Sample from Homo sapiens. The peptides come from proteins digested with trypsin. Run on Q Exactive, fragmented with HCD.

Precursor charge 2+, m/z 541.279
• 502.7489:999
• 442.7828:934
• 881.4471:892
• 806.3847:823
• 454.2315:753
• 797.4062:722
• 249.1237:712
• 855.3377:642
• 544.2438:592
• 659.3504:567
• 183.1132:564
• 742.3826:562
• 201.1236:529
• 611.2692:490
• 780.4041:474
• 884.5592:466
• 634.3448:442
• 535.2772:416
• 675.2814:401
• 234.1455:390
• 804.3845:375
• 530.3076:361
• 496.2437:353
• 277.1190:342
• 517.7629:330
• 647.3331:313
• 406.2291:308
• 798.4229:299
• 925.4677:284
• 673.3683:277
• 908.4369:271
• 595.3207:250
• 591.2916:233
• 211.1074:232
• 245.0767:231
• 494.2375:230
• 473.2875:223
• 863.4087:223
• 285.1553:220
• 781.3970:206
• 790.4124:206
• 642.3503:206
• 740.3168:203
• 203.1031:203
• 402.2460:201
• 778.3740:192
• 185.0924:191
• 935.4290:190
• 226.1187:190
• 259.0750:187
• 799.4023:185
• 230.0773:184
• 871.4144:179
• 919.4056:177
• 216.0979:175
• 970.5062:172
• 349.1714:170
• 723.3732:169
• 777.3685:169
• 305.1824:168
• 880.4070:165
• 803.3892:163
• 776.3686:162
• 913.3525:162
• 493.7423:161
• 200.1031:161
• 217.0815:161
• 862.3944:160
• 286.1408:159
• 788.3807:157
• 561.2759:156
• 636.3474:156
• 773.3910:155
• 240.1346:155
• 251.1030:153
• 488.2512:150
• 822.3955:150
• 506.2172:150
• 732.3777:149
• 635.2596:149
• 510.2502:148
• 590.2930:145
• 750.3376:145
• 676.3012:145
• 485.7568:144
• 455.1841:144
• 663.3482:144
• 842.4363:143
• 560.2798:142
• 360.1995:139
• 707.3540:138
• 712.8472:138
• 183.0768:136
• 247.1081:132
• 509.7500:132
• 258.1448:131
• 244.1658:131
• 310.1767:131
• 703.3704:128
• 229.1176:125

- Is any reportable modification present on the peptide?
  No reportable modification.

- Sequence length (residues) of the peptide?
  The peptide is 10 residues long.

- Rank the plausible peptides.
  * GVQYVETSAK, high

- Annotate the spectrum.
  y2-NH3 = 201.12, b3 = 285.16, y3 = 305.18, y4 = 406.23, y8-H2O(2+) = 454.23, y5 = 535.28, y6 = 634.34, b7 = 777.37, y7 = 797.41, y8-NH3 = 908.44, y8 = 925.47, b9 = 935.43

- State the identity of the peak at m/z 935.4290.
  The m/z 935.4290 peak is b9, meaning the first 9 residues (GVQYVETSA), charge 1+.